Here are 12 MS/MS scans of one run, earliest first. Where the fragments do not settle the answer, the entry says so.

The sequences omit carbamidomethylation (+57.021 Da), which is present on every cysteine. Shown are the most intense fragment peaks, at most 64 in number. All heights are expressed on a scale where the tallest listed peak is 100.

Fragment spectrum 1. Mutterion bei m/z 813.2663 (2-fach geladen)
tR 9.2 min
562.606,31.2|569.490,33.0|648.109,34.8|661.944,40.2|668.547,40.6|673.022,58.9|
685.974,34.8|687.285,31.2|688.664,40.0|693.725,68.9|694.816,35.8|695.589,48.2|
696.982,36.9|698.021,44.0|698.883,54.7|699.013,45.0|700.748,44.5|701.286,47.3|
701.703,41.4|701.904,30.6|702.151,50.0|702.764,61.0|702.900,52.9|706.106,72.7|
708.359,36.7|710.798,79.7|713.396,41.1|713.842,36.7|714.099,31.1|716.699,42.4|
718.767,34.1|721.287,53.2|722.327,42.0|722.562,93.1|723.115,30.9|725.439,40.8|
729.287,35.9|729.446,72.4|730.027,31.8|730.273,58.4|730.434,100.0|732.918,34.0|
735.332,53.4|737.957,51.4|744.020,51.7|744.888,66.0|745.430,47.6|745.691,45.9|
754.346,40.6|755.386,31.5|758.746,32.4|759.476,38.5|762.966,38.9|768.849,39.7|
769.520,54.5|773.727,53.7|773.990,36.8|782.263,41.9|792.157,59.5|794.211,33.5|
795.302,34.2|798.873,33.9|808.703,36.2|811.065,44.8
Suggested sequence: no reliable match
Observed mass: 1624.518 Da

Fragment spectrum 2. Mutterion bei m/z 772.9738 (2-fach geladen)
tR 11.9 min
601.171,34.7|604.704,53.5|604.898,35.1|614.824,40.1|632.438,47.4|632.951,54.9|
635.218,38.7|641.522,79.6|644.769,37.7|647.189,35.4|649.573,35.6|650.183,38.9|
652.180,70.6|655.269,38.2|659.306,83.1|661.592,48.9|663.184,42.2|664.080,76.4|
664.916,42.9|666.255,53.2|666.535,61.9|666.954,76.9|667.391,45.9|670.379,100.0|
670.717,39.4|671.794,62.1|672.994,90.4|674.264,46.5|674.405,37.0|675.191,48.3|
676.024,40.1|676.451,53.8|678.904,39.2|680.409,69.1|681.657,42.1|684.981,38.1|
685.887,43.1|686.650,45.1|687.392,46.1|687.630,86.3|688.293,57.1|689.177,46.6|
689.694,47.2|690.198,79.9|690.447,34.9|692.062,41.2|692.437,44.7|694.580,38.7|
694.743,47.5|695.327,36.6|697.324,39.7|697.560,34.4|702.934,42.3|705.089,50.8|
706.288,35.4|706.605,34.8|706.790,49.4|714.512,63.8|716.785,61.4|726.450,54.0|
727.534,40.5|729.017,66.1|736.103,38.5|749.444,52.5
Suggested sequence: unassigned
Observed mass: 1543.933 Da

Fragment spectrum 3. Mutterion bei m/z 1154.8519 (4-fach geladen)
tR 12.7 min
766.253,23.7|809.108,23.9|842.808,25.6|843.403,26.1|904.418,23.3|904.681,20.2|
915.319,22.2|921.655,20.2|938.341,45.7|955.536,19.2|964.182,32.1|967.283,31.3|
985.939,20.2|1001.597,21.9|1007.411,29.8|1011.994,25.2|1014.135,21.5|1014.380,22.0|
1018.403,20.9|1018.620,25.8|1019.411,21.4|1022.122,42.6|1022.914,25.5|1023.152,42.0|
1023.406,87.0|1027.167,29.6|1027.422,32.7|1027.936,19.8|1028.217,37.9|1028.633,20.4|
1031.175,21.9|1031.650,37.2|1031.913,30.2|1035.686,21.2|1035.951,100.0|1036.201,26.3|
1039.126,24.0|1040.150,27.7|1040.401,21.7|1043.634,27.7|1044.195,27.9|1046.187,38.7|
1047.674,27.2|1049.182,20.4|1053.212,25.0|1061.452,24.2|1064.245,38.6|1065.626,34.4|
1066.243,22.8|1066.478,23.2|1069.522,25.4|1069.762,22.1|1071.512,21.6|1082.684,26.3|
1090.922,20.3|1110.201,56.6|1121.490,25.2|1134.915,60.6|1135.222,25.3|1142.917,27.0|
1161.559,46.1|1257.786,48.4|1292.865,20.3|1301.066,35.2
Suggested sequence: unassigned
Observed mass: 4615.378 Da

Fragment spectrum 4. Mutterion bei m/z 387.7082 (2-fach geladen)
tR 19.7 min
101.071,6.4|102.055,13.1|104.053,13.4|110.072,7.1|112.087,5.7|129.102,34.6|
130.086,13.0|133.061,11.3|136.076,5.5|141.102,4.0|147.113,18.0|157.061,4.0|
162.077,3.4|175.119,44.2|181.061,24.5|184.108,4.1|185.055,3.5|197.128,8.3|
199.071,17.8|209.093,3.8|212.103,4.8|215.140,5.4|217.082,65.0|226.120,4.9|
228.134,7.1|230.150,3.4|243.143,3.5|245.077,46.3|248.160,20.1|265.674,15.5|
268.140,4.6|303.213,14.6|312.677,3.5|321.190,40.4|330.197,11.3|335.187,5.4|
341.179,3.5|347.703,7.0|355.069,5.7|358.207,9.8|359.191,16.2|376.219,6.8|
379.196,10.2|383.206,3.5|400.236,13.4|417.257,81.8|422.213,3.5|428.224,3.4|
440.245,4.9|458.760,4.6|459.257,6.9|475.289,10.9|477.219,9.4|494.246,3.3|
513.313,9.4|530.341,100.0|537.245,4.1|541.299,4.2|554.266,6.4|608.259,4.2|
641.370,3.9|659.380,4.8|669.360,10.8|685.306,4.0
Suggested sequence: no confident match
Observed mass: 773.402 Da

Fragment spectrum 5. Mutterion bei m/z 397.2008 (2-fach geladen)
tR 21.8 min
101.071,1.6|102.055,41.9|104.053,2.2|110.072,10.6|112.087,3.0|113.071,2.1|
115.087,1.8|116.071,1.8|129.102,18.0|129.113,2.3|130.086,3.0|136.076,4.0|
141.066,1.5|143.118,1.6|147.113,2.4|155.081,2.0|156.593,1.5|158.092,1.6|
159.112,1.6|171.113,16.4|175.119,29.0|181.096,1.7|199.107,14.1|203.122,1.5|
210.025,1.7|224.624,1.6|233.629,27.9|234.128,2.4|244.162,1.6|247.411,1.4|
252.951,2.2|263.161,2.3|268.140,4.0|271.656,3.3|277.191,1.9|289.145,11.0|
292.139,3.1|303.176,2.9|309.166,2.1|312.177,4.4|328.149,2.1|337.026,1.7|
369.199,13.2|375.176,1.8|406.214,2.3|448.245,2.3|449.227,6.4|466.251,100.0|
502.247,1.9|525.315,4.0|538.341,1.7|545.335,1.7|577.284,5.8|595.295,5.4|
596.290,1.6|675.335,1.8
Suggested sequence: not identified
Observed mass: 792.387 Da

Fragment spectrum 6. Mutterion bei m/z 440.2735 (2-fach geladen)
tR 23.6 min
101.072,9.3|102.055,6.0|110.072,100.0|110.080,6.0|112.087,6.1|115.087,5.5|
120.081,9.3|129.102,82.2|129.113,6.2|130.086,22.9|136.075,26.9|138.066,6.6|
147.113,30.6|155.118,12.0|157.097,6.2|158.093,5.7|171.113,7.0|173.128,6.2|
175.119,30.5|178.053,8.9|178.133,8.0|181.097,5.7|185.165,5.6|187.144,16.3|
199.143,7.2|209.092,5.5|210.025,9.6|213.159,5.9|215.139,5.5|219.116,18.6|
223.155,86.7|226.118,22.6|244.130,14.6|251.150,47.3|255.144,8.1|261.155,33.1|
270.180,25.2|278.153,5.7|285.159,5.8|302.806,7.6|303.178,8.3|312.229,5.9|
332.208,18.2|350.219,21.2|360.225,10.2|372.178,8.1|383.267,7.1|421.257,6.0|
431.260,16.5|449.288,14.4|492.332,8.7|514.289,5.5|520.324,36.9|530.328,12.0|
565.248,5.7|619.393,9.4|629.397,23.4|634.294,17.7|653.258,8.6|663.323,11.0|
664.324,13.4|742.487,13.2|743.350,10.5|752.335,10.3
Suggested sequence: no confident match
Observed mass: 878.532 Da

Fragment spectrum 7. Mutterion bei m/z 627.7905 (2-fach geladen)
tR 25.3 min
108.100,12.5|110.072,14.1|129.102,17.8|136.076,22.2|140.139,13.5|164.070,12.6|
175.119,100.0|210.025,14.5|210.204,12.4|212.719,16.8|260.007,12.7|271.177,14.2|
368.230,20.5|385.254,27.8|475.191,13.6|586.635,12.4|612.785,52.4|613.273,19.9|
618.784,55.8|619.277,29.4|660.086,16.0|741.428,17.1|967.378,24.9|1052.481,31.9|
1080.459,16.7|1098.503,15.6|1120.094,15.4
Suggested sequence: unassigned
Observed mass: 1253.566 Da

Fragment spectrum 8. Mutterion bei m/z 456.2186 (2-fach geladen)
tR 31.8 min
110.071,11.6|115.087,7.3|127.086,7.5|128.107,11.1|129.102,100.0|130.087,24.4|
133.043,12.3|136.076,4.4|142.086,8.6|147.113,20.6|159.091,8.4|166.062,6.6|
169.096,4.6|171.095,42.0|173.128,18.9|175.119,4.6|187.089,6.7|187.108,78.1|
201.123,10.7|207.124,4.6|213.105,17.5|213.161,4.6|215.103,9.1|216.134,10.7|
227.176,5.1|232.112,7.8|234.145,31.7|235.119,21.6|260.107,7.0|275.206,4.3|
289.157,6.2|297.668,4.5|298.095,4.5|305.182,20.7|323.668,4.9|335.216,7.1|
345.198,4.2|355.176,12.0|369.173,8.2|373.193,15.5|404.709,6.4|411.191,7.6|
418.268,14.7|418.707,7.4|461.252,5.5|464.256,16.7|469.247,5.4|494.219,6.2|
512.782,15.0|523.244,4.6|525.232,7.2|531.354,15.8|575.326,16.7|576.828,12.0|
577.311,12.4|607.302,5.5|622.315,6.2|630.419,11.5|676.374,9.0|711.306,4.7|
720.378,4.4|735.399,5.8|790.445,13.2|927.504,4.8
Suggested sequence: no confident match
Observed mass: 910.423 Da
Part of the spectrum fits: DVKPHCVLLASK (3+), giving 147.113 is y1+, 215.103 is b2+, 234.145 is y2+, 305.182 is y3+, 418.268 is y4+, 531.354 is y5+, 577.311 is b5+, 630.419 is y6+, 790.445 is y7+, 927.504 is y8+

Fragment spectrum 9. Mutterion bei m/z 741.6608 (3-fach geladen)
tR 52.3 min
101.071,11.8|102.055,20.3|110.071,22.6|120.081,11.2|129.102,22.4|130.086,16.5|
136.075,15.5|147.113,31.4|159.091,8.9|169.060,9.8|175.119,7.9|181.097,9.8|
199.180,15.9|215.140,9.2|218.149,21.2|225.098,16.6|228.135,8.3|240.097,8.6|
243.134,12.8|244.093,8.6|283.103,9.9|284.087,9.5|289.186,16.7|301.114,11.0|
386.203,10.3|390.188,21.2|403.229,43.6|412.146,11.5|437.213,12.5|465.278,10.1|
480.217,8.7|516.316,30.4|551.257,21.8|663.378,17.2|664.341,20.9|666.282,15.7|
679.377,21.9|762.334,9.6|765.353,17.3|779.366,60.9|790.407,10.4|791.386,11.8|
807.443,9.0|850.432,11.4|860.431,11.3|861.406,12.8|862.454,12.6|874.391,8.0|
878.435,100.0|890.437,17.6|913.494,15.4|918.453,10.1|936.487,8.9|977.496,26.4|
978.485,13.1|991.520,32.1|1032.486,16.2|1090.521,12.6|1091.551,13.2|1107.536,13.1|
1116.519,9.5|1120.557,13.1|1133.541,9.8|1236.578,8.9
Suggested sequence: unidentified
Observed mass: 2221.961 Da

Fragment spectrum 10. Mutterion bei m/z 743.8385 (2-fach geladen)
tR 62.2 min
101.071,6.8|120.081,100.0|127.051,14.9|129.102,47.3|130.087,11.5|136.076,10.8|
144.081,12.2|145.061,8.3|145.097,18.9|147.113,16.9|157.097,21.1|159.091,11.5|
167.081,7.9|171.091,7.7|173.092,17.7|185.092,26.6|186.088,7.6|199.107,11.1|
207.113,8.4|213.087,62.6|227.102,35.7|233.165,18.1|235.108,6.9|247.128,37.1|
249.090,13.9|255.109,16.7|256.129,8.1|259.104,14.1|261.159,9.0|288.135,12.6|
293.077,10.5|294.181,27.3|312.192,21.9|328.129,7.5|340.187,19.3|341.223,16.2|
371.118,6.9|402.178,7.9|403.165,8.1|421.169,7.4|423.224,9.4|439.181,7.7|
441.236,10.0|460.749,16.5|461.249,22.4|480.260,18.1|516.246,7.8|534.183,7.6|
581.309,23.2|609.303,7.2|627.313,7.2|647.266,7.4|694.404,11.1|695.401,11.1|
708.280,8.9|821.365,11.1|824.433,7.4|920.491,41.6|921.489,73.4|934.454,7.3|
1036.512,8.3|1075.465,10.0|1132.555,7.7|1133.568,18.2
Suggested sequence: unidentified
Observed mass: 1485.662 Da

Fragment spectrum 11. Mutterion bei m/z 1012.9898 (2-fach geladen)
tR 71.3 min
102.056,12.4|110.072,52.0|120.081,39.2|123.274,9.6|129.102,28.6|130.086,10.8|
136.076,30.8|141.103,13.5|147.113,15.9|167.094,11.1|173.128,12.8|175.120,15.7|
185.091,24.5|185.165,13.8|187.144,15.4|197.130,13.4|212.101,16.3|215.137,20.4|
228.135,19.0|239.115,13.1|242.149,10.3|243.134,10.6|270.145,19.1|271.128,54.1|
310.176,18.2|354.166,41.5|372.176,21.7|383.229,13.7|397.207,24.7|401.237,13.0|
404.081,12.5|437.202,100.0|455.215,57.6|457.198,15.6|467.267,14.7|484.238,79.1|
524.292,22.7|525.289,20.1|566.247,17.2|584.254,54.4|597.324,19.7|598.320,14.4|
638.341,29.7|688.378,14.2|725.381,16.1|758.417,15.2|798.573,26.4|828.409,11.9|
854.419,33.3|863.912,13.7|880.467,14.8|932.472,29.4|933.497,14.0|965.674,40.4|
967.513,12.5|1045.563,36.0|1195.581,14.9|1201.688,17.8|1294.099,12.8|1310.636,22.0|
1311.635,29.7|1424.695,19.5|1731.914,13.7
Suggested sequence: not identified
Observed mass: 2023.965 Da

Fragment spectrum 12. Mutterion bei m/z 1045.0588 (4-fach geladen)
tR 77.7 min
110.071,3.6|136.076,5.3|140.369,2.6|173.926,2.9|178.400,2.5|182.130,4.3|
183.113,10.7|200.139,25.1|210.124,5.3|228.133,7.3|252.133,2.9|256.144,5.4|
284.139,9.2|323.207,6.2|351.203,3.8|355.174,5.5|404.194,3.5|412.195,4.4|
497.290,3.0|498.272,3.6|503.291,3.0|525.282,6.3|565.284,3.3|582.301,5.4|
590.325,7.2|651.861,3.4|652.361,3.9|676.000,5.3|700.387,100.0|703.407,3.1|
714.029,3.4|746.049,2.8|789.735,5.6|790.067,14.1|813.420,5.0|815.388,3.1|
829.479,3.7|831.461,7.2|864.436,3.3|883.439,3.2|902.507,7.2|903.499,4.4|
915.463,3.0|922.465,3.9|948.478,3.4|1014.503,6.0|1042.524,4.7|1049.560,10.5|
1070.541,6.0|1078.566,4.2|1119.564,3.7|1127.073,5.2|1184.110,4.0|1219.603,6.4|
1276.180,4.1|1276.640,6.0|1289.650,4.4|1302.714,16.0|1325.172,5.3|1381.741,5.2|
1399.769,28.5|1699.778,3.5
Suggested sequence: QVPWAGIGSMPALHTLNLDHNLIDALPPGVFAQLSQLSR [probable]
Precursor mass error: +2.8 ppm
Matched intensity: 64%
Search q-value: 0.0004
Observed mass: 4176.206 Da
Peak annotations: 110.071 is imm. H, 200.139 is a2+, 210.124 is b2-H2O+, 228.133 is b2+, 252.133 is internal-PPG, 256.144 is internal-PW-CO, 284.139 is internal-PW, 351.203 is internal-PPGV, 355.174 is internal-PWA, 412.195 is internal-PWAG, 498.272 is internal-PPGVF, 503.291 is y4+, 525.282 is y9++, 565.284 is b5-NH3+, 582.301 is b5+, 590.325 is y5+, 651.861 is y12++, 652.361 is y12++ iso1, 700.387 is y13++, 703.407 is y6+, 831.461 is y7+, 902.507 is y8+, 1049.560 is y9+, 1127.073 is b21++, 1302.714 is y12+, 1381.741 is y13-H2O+, 1399.769 is y13+

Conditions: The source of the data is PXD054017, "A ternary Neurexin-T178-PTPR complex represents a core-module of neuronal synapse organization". Organisms in this study: Mus musculus and Rattus norvegicus. Proteolysis: trypsin.